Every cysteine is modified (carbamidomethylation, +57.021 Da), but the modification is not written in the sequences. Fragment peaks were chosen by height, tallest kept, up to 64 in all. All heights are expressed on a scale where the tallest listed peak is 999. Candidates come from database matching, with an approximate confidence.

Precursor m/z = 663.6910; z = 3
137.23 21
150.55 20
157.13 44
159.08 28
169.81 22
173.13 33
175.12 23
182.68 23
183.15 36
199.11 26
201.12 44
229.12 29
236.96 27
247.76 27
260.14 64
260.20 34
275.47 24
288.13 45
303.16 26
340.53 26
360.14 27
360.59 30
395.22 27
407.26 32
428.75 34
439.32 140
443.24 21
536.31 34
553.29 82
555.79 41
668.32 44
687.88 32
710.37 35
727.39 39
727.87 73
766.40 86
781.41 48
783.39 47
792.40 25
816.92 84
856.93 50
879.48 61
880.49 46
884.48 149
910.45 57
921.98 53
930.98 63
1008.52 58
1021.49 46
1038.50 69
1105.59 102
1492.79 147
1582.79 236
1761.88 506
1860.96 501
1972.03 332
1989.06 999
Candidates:
- KVEERELPELTEEFIK, probability 0.99
Modified residues: none
Molecular formula: C89H145N21O30
Matched intensity: 67%
Cleavages seen: 11 of 15
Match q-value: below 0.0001
Matched peaks:
201.12  internal VE-CO
229.12  internal VE
260.14  y4-NH3++
260.20  y2
360.14  internal TEE
407.26  y3
536.31  y4
553.29  y9++
555.79  b9++
766.40  y6
783.39  b13-NH3++
816.92  y13++
856.93  b14-NH3++
879.48  y7
884.48  b7
921.98  b15++
930.98  y15++
1008.52  y8
1105.59  y9
1582.79  b13
1761.88  y14
1860.96  y15
1989.06  precursor

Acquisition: Sample species: Salmonella enterica subsp. enterica serovar Typhimurium str. 14028S. Recorded for this sample: strain: 14028s (NCTC 12023); genotype: wild type; material: whole cell lysate; treatment: growth temperature 20 °C; medium: LB medium. Proteins were cut into peptides with trypsin. For these measurements the instrument was Q Exactive.